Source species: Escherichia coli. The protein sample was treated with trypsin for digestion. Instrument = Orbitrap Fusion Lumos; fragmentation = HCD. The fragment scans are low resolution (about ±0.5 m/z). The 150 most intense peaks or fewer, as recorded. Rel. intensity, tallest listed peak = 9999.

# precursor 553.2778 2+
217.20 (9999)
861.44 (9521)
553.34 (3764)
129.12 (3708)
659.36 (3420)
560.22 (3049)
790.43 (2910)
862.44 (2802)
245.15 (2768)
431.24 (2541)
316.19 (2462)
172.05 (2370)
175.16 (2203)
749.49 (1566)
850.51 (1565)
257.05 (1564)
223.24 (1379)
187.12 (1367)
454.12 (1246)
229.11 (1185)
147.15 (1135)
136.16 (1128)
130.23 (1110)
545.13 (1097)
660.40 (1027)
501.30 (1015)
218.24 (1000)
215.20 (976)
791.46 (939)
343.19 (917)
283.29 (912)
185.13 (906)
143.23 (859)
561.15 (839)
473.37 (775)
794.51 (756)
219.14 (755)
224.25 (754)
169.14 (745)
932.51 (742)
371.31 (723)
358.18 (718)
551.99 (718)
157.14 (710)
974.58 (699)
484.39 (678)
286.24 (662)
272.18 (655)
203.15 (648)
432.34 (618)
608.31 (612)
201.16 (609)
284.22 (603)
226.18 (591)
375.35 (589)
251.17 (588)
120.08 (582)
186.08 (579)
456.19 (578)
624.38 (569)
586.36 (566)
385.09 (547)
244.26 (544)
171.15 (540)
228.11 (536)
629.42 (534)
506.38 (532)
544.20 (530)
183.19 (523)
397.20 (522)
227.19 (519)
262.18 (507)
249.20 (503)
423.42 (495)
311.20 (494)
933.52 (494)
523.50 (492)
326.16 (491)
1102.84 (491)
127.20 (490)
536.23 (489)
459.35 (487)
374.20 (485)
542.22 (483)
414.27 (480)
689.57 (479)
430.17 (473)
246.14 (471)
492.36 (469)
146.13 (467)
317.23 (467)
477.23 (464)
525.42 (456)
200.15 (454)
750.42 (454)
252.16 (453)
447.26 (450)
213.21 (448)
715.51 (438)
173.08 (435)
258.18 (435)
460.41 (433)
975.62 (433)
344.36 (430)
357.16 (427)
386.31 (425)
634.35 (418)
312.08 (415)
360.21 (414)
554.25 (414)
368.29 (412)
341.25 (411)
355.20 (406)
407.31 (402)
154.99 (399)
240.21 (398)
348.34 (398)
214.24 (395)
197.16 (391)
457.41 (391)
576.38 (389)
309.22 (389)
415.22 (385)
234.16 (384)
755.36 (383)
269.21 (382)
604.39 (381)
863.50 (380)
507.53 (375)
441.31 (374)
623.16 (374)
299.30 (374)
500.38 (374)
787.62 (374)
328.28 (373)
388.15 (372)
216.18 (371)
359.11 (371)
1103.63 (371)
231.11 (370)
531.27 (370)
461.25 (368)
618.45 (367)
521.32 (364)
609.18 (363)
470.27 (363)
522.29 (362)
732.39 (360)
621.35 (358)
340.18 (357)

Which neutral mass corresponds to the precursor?
1104.541 Da, where the mass equals 2 times (m/z − 1.00728).

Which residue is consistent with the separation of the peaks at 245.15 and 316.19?
They sit 71.04 apart, and that matches alanine (A) (residue mass 71.04).

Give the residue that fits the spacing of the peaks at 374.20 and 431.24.
Gap of 57.04 observed, consistent with residue mass 57.02 for glycine (G).

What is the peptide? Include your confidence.
MIAMVEGAQR
Confidence: 99%

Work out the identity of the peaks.
175.16 -> y1 +R; 374.20 -> y3 +AQ; 431.24 -> y4 +G; 560.22 -> y5 +E; 659.36 -> y6 +V; 790.43 -> y7 +M; 861.44 -> y8 +A; 974.58 -> y9 +I; 245.15 -> b2 +MI; 316.19 -> b3 +A; 447.26 -> b4 +M; 732.39 -> b7 +VEG; 157.14 -> y1-H2O; 357.16 -> y3-NH3; 414.27 -> y4-NH3; 217.20 -> a2; 432.34 -> y4 isotope; 561.15 -> y5 isotope; 660.40 -> y6 isotope; 791.46 -> y7 isotope; 862.44 -> y8 isotope; 975.62 -> y9 isotope

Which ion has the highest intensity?
m/z 217.20 represents a2, namely the first 2 residues (MI), charge 1+, minus CO.

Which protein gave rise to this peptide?
Potassium-transporting ATPase ATP-binding subunit (kdpB, Q8X9F9), residues 203 to 212.